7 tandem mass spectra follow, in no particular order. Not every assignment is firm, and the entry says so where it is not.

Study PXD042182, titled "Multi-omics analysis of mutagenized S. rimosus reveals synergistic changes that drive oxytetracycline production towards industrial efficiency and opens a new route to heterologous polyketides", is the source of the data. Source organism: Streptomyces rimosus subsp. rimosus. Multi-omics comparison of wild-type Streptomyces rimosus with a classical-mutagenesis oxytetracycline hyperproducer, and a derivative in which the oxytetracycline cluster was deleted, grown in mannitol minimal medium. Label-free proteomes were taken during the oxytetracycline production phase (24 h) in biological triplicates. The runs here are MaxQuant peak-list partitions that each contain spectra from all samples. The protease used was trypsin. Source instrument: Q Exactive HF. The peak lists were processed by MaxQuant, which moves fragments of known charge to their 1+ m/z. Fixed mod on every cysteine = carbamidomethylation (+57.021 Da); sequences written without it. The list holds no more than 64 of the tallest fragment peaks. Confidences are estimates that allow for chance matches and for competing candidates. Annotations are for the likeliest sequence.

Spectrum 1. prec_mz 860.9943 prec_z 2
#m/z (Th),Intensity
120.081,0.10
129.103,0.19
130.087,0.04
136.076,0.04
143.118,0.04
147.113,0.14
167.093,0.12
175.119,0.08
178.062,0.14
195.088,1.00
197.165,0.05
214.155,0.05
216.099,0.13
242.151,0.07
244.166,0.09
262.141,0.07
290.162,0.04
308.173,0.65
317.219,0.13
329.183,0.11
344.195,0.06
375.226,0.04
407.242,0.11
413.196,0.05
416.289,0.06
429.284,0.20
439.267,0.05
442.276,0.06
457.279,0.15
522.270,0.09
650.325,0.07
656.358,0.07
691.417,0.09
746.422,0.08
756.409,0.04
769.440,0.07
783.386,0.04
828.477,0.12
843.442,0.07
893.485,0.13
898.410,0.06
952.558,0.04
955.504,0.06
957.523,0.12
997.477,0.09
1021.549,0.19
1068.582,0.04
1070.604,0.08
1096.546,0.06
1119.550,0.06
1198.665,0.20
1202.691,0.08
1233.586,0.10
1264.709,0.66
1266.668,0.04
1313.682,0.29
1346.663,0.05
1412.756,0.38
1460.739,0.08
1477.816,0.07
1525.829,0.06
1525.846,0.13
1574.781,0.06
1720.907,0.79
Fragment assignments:
- 147.113: y1 +K
- 244.166: y2 +P
- 656.358: y5 +HFQ
- 769.440: y6 +I
- 955.504: y8 +AD
- 1068.582: y9 +I
- 1264.709: y11 +PV
- 344.195: b3 +KSQ
- 457.279: b4 +I
- 952.558: b9
- 1202.691: b11 +IH
- 1477.816: b13 +FQ
- 129.103: y1-H2O
- 130.087: y1-NH3
- 439.267: b4-H2O
- 429.284: a4
- 329.183: internal SQI
- 413.196: internal HFQ
- 120.081: imm F
Candidate: KSQIPVIADIHFQPK (confidence 0.99)
Molecular formula: C80H129N21O21; Monoisotopic mass: 1719.9672 Da; Error: +4.0 ppm

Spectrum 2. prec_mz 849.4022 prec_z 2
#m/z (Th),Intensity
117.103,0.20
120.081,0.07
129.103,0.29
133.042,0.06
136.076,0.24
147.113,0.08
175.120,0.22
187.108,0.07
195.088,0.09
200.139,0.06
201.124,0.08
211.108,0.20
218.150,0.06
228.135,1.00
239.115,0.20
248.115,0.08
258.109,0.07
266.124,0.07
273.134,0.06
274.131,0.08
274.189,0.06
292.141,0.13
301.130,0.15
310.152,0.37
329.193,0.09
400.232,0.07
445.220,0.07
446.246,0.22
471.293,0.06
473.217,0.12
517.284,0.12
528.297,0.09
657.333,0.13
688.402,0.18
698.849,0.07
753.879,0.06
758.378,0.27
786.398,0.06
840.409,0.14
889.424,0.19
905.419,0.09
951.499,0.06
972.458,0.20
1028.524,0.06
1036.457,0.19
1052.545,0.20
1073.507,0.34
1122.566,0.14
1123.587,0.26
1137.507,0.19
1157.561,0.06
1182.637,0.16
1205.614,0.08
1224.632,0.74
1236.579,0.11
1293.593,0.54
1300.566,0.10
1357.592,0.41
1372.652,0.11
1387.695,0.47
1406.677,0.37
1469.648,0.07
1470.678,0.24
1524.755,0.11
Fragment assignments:
- 175.120: y1 +R
- 329.193: y3 +GP
- 400.232: y4 +A
- 657.333: y6 +EQ
- 758.378: y7 +T
- 889.424: y8 +M
- 445.220: y8++
- 1036.457: y9 +M[+15.9949]
- 1137.507: y10 +T
- 1300.566: y11 +Y
- 1357.592: y12 +G
- 1470.678: y13 +I
- 228.135: b2 +VQ
- 972.458: y9-CH4SO
- 1073.507: y10-CH4SO
- 1236.579: y11-CH4SO
- 1293.593: y12-CH4SO
- 1406.677: y13-CH4SO
- 211.108: b2-NH3
- 200.139: a2
- 840.409: p-H2O++
- 136.076: imm Y
Candidate: VQIGYTM[+15.9949]MTEQAGPR (confidence 0.75) or VQIGYTMM[+15.9949]TEQAGPR (confidence 0.20)
Same sequence; the site is what is uncertain.

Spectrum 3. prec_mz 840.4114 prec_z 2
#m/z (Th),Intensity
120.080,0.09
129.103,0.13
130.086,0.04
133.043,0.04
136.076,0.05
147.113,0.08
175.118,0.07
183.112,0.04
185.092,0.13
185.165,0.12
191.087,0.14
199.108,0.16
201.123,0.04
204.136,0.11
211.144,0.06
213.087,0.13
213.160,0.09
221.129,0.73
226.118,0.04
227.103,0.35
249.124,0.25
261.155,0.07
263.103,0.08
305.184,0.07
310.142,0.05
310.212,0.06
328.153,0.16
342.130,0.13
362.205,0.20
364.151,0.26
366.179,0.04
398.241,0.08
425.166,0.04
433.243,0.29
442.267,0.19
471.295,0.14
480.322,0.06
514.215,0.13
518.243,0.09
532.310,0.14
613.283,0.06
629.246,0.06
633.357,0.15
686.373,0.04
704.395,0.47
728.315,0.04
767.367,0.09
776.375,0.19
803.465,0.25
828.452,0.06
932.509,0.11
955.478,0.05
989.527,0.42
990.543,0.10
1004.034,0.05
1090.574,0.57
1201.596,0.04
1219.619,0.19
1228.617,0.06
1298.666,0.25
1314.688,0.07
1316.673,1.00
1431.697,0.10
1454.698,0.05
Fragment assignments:
- 147.113: y1 +K
- 204.136: y2 +G
- 305.184: y3 +T
- 362.205: y4 +G
- 433.243: y5 +A
- 532.310: y6 +V
- 633.357: y7 +T
- 704.395: y8 +A
- 803.465: y9 +V
- 932.509: y10 +E
- 989.527: y11 +G
- 1090.574: y12 +T
- 1219.619: y13 +E
- 1316.673: y14 +P
- 1431.697: y15 +D
- 249.124: b2 +TF
- 364.151: b3 +D
- 129.103: y1-H2O
- 130.086: y1-NH3
- 1298.666: y14-H2O
- 221.129: a2
- 183.112: internal TV-H2O
- 185.092: internal DP-CO
- 199.108: internal PE-CO
- 201.123: internal TV
- 213.087: internal DP
- 227.103: internal PE
- 263.103: internal FD
- 310.142: internal PET-H2O
- 328.153: internal PET
- 342.130: internal DPE
- 514.215: internal PETGE
- 613.283: internal PETGEV
- 120.080: imm F
Candidate: TFDPETGEVATVAGTGK (confidence 0.99)
Molecular formula: C72H114N18O28; Monoisotopic mass: 1678.8050 Da; Error: +1.9 ppm

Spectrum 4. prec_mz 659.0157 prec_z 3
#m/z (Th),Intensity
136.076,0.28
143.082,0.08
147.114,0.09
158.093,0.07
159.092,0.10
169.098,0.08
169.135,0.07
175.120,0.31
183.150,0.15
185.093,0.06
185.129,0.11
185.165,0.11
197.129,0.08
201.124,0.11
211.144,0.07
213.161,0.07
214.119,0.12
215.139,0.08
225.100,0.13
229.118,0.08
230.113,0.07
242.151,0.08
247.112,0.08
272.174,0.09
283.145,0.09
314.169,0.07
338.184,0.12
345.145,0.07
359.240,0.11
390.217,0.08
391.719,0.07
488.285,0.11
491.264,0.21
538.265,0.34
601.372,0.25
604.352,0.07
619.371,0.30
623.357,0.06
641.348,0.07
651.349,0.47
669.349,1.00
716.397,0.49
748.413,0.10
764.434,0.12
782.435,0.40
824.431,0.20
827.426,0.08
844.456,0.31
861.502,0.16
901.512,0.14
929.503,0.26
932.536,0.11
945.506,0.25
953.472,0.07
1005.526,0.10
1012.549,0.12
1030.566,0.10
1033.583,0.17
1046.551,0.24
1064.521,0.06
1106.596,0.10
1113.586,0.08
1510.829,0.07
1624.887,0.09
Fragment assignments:
- 175.120: y1 +R
- 359.240: y3 +AL
- 488.285: y4 +E
- 601.372: y5 +L
- 716.397: y6 +D
- 844.456: y7 +Q
- 945.506: y8 +T
- 1046.551: y9 +T
- 669.349: b5
- 782.435: b6 +L
- 391.719: b6++
- 929.503: b7 +F
- 158.093: y1-NH3
- 827.426: y7-NH3
- 1012.549: b8-H2O
- 1113.586: b9-H2O
- 901.512: a7
- 185.129: internal AL
- 201.124: internal ID-CO
- 229.118: internal ID
- 230.113: internal TQ
Candidate: RHFIDLFTTQDLEALR (confidence 0.99)
Molecular formula: C89H139N25O26; Monoisotopic mass: 1974.0323 Da; Error: -3.6 ppm

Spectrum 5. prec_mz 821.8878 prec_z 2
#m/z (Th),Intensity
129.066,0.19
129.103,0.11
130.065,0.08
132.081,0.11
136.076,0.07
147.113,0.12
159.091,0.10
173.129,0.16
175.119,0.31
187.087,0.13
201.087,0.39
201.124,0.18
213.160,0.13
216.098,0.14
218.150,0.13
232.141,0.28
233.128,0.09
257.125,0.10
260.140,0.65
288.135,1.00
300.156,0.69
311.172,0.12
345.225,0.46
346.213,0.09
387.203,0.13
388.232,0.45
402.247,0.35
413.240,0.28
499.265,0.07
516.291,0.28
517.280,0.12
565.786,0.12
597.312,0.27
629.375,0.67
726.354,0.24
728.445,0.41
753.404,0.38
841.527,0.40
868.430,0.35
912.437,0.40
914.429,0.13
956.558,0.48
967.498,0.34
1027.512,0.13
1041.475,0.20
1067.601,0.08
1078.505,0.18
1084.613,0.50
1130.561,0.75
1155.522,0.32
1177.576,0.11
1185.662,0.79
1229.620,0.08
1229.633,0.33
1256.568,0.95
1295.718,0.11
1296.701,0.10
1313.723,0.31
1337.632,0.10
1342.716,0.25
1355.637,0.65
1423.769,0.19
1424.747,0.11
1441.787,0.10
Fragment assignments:
- 175.119: y1 +R
- 345.225: y3 +GL
- 597.312: y5 +HD
- 726.354: y6 +E
- 912.437: y7 +W
- 1041.475: y8 +E
- 1155.522: y9 +N
- 1256.568: y10 +T
- 1355.637: y11 +V
- 288.135: b2 +TW
- 387.203: b3 +V
- 1337.632: y11-H2O
- 260.140: a2
- 159.091: imm W
Candidate: TWVTNEWEHDGLR (confidence 0.99)
Molecular formula: C73H103N21O23; Monoisotopic mass: 1641.7536 Da; Error: +4.5 ppm

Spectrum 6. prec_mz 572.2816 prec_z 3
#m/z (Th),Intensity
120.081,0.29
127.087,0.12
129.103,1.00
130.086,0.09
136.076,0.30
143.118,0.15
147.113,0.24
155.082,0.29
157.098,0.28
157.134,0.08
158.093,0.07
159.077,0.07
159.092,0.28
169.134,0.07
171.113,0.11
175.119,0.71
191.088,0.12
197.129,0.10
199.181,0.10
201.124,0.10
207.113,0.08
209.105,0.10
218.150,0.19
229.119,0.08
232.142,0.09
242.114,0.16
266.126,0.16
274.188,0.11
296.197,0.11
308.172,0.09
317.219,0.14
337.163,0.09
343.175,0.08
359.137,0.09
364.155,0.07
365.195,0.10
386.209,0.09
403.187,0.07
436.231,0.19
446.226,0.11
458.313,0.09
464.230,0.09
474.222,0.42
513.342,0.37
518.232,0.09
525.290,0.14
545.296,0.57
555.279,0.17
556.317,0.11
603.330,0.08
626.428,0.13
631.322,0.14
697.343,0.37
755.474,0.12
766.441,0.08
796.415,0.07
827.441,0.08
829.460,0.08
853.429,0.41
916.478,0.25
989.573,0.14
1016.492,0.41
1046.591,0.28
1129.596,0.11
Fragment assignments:
- 175.119: y1 +R
- 525.290: y4 +VNH
- 697.343: y6 +GD
- 796.415: y7 +V
- 853.429: y8 +G
- 1016.492: y9 +Y
- 157.098: b2 +GV
- 158.093: y1-NH3
- 129.103: a2
- 359.137: internal DGW
- 136.076: imm Y
- 159.092: imm W
Candidate: GVADGWLYGVGDVNHR (confidence 0.99)
Molecular formula: C76H111N23O23; Monoisotopic mass: 1713.8223 Da; Error: +0.4 ppm

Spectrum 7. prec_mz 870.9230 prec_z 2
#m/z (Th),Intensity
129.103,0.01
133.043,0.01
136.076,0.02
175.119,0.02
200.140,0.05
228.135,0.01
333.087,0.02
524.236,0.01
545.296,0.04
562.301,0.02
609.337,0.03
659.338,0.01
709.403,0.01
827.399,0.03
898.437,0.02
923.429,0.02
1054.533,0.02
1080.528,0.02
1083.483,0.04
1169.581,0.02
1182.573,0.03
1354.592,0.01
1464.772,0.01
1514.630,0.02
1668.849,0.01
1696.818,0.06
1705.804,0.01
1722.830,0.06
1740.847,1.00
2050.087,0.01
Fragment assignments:
- 175.119: y1 +R
- 827.399: y8
- 898.437: y9 +A
- 1054.533: y11 +GV
- 1182.573: y13 +GA
Candidate: ALGDAMGAGVAPGSPEANR (confidence 0.90)
Molecular formula: C71H117N23O26S; Monoisotopic mass: 1739.8261 Da; Error: +3.1 ppm